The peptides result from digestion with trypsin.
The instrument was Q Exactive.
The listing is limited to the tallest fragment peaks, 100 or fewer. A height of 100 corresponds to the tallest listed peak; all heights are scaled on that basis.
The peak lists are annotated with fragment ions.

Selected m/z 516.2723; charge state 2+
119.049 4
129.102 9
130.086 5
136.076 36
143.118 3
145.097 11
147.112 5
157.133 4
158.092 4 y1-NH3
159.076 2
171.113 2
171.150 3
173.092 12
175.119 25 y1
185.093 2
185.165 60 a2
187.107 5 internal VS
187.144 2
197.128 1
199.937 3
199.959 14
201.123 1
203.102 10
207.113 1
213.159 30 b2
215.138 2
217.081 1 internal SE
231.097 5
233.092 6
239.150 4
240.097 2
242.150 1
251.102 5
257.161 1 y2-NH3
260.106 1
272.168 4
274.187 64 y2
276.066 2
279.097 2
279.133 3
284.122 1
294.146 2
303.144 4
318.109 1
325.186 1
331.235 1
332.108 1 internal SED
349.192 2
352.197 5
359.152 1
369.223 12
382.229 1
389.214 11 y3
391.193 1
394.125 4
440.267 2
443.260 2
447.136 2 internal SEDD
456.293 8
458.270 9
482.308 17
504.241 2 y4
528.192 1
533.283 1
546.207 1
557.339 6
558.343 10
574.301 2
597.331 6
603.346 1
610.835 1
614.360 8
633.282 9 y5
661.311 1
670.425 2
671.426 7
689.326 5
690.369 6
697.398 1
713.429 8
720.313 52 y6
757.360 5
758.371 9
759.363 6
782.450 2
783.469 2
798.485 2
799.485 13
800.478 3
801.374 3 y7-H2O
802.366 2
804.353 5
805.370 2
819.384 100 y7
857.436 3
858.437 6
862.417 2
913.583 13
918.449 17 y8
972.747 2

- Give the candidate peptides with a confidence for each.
  1) LVVSEDDVR	99%
Probable co-eluting peptide: TAVC[Carbamidomethyl]DIPPR [z=2] - 173.092 [b2]; 369.223 [y3]; 482.308 [y4]; 597.331 [y5]; 757.360 [y6]